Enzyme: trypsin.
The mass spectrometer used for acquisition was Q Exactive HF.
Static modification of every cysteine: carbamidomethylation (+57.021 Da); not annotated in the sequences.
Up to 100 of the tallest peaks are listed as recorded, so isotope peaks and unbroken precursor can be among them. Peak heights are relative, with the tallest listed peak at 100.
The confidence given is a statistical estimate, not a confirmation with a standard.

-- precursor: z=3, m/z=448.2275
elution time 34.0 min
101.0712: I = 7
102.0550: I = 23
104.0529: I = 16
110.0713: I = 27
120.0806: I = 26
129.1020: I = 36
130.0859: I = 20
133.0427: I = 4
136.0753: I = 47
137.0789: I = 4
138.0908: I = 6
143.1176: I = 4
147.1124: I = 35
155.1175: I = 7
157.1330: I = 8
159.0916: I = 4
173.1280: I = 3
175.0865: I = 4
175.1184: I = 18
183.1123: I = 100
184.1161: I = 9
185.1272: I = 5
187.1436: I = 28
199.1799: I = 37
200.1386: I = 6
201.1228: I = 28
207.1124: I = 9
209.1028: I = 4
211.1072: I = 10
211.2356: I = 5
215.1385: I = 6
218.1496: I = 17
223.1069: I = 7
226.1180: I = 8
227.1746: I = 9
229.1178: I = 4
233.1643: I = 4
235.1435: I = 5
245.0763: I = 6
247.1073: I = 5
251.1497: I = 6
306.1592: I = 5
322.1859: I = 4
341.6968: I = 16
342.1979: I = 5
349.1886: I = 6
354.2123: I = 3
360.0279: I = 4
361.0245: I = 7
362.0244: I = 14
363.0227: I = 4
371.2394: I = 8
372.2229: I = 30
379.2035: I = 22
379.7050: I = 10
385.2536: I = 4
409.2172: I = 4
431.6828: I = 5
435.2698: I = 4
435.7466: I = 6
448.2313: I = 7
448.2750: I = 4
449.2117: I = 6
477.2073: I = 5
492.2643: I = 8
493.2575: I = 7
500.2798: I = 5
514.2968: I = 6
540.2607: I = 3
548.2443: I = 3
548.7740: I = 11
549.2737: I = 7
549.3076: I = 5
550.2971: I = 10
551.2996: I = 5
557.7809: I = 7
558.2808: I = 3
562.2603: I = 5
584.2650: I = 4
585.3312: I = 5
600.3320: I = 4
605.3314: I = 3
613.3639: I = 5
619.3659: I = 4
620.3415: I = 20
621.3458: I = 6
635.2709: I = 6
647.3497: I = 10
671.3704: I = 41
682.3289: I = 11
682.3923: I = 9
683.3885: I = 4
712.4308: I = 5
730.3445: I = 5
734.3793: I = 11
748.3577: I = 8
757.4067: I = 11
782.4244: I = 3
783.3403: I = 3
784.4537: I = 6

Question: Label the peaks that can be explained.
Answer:
y1+ +K: 147.1124
y2+ +A: 218.1496
y3+ +M: 349.1886
y5+ +SL: 549.3076
y6+ +A: 620.3415
y7+ +H: 757.4067
y7++: 379.2035
y8++ +L: 435.7466
y9++ +D: 493.2575
y10++ +E: 557.7809
b2+ +EV: 229.1178
y1-H2O+: 129.1020
y1-NH3+: 130.0859
y2-H2O+: 200.1386
y10-H2O++: 548.7740
b2-H2O+: 211.1072
a1+: 102.0550
a2+: 201.1228
LHA internal: 322.1859
LHAS internal: 409.2172
imm(M): 104.0529
imm(H): 110.0713
y7++ isotope: 379.7050
y10-H2O++ isotope: 549.2737
y10++ isotope: 558.2808
y6+ isotope: 621.3458

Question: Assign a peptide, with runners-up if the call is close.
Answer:
  EVEDLHASLMAK (99%)

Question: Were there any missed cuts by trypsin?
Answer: Zero.

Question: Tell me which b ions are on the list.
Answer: b2.

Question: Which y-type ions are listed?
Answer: y1, y2, y3, y5, y6, y7, y8, y9 and y10.

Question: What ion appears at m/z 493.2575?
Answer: Peak at m/z 493.2575, assigned y9++: the last 9 residues (DLHASLMAK), charge 2+.